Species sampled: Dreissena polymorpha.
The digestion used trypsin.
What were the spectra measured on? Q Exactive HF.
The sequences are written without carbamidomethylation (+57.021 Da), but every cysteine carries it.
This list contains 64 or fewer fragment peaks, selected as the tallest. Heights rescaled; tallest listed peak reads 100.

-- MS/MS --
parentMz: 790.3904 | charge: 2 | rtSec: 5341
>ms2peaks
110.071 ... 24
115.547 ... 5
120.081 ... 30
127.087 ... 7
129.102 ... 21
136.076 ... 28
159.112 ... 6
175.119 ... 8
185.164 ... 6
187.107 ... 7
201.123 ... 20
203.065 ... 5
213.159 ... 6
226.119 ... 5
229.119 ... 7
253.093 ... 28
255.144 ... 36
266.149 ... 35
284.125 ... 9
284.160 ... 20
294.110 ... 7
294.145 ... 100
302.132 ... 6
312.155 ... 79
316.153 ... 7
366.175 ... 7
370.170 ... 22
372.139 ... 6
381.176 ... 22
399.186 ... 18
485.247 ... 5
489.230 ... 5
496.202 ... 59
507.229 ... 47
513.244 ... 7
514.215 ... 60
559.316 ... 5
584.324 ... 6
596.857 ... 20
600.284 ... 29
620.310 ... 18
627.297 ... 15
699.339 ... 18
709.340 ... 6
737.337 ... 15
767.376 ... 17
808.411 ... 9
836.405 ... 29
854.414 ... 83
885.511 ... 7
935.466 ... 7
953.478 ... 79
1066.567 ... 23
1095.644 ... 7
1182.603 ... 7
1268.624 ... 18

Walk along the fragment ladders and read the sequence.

Precursor: m/z 790.3904; charge: 2+; neutral mass: 1578.766 Da.

The y ladder begins at 19.018 (water plus a proton) and is read from the C-terminus:
y2 255.144: +236.126 = a gap that may be H + V (this step gives no order)
y3 370.170: +115.026 = D
y4 507.229: +137.059 = H
y5 620.310: +113.081 = L/I
y6 767.376: +147.066 = F
y7 854.414: +87.038 = S
y8 953.478: +99.064 = V
y9 1066.567: +113.089 = L/I
y11 1268.624: +202.057 = a gap that may be D + S (this step gives no order)
Remainder from the last y ion to MH+: 311.15 = residues left unassigned

b ions read from the N-terminal end; the starting point is a proton (1.007):
b? 312.155: +311.148 = residues left unassigned
b? 399.186: +87.031 = S
b? 514.215: +115.029 = D
b? 627.297: +113.082 = L/I

So far the sequence reads [gap 311.148]SDLVSFLHD[gap 236.126], with masses in place of the unread parts. Leu and Ile weigh the same, so both are written L.

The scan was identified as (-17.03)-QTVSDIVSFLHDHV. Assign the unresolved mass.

311.148: (-17.03)-QTV, 311.148 by calculation
236.126: HV, 236.127 by calculation
Calculated mass 1578.768 Da; observed 1578.766 Da.

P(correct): 99%
Fragment ions: y_2 (255.144); y_3 (370.170); y_4 (507.229); y_5 (620.310); y_6 (767.376); y_7 (854.414); y_8 (953.478); y_9 (1066.567); y_11 (1268.624); b_3 (312.155); b_4 (399.186); b_5 (514.215); b_6 (627.297); y_7-H2O (836.405); y_8-H2O (935.466); b_3-H2O (294.145); b_4-H2O (381.176); b_5-H2O (496.202); b_7-NH3 (709.340); a_3 (284.160); int(VS-CO) (159.112); int(IV-CO) (185.164); int(VS) (187.107); int(TV) (201.123); int(SD) (203.065); int(IV) (213.159); int(DI) (229.119); int(HD) (253.093); int(VSD-H2O) (284.125); int(VSD) (302.132); int(LHD) (366.175); int(SFLH) (485.247); int(FLHD) (513.244); imm H (110.071); imm F (120.081)